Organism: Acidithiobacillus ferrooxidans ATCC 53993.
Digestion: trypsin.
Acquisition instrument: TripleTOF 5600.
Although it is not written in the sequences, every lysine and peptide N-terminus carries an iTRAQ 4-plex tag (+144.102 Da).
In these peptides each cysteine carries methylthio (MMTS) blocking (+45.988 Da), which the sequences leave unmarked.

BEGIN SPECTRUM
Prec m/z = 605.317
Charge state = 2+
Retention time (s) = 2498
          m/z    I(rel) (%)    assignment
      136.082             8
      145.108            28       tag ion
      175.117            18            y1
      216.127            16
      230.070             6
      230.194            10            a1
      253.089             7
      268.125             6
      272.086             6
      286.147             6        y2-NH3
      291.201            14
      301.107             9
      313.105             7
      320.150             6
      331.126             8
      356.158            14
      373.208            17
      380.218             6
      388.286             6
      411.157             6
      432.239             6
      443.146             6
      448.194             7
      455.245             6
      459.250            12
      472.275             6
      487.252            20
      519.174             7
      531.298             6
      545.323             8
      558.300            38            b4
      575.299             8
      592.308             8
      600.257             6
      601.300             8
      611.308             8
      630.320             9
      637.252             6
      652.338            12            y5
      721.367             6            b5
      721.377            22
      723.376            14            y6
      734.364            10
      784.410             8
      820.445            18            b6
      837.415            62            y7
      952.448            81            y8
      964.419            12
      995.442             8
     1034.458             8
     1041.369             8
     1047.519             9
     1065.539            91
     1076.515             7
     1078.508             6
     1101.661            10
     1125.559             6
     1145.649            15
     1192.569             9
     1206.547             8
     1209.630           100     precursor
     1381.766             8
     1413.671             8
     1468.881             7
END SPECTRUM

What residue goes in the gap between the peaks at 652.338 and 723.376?
With a residue mass of 71.037, alanine (A) matches the gap of 71.038.

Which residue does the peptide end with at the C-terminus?
That is arginine (R).

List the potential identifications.
IDNAYVSQR
How sure: 99%